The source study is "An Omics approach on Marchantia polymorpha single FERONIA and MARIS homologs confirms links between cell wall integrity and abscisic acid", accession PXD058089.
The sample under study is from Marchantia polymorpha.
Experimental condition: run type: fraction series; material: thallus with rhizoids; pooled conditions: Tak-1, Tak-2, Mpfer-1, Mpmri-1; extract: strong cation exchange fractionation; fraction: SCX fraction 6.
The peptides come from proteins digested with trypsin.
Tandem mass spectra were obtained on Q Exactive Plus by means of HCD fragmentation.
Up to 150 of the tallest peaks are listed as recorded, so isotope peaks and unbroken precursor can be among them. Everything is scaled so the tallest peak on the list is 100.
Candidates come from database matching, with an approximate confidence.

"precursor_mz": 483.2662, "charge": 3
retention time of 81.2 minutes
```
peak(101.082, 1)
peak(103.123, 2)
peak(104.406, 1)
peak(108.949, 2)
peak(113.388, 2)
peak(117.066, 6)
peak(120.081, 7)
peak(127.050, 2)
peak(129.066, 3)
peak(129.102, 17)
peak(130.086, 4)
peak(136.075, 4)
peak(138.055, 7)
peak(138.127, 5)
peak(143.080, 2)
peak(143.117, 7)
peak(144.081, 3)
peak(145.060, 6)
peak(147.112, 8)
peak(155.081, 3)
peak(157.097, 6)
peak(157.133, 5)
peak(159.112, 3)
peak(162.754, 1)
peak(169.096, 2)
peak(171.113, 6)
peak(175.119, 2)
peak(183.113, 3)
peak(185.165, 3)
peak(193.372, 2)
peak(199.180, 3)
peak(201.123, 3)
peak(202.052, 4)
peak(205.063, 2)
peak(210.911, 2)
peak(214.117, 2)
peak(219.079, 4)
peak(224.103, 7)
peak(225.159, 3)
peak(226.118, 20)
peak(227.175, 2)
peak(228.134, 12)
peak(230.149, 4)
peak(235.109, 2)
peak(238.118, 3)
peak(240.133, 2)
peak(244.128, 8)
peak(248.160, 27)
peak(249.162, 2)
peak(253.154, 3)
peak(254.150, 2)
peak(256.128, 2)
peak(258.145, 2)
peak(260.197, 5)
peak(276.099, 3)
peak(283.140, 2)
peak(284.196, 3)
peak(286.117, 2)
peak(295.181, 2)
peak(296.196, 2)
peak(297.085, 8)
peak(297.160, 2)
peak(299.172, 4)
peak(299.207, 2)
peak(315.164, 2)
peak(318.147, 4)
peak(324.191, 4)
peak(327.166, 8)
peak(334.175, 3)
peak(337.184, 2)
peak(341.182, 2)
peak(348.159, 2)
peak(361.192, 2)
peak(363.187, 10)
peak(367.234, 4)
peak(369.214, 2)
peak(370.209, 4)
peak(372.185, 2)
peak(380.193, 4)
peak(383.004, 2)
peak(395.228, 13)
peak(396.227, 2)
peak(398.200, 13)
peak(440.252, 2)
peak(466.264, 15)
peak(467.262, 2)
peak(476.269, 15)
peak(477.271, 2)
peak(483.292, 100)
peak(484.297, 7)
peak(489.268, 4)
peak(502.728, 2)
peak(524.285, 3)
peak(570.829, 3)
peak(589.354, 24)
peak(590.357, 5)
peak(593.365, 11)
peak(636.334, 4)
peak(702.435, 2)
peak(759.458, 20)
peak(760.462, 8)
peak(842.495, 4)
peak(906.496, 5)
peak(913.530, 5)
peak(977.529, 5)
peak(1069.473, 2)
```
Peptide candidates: {"GSVAGVAM(ox)GLILDTK": "99%"}
Elemental formula: C62H110N16O21S
Calculated mass: 1446.7752 Da
Precursor mass error: +1.1 ppm
Explained intensity: 41%
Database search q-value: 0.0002
Precursor neutral mass: 1446.777 Da
Stretches of unproven order: G1-S2
Annotation:
a2+: 117.066
b2-H2O+: 127.050
y1-H2O+: 129.102
y1-NH3+: 130.086
b2+: 145.060
y1+: 147.112
b3-H2O+: 226.118
internal-VAG: 228.134
y2-H2O+: 230.149
internal-SVA-H2O: 240.133
b3+: 244.128
y2+: 248.160
y2+ isotope: 249.162
internal-SVA: 258.145
internal-AM(ox)G: 276.099
internal-GLI: 284.196
y5++: 295.181
internal-AGVA: 299.172
b4+: 315.164
internal-VAM(ox): 318.147
y3+: 363.187
b5+: 372.185
y4+: 476.269
y4+ isotope: 477.271
y9++: 489.268
b7-H2O+: 524.285
y5+: 589.354
y5+ isotope: 590.357
y6+: 702.435
y7+: 759.458
y7+ isotope: 760.462
y8-CH4SO+: 842.495
y8+: 906.496
y9-CH4SO+: 913.530
y9+: 977.529